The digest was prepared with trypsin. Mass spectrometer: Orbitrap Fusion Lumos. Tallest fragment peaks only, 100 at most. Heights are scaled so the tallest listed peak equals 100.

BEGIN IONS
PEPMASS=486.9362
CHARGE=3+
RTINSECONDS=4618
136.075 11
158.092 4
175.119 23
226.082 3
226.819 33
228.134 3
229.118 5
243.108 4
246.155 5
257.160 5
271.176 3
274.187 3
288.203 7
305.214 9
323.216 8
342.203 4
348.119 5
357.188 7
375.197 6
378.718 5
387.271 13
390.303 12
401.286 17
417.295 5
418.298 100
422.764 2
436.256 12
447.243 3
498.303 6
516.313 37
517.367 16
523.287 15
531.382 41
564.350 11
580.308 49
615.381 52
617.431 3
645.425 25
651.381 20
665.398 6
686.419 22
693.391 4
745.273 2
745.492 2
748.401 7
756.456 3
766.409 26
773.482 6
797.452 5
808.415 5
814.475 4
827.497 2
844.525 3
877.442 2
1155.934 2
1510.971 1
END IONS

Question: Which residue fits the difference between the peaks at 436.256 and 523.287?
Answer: The peaks are 87.031 apart, matching serine (S) with residue mass 87.032.

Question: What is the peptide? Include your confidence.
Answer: (tmtpro)-MSGIDSYLLR 0.99

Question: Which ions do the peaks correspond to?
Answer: y1 +R (175.119), y2 +L (288.203), y3 +L (401.286), y4 +Y (564.350), y5 +S (651.381), y6 +D (766.409), b1 +(tmtpro)-M (436.256), b2 +S (523.287), b3 +G (580.308), b4 +I (693.391), b5 +D (808.415), y1-NH3 (158.092), y2-NH3 (271.176), y6-H2O (748.401), y6-NH3²⁺ (375.197), b6-H2O (877.442), a4 (665.398), Imm-Y (136.075), whole tag (305.214)
Probably mixed in: (tmtpro)-LINQAVEIVR (3+), giving y2 (274.187), y3 (387.271), y4 (516.313), b2 (531.382), y5 (615.381), b3 (645.425), y6 (686.419), b4 (773.482), y7 (814.475), b5 (844.525)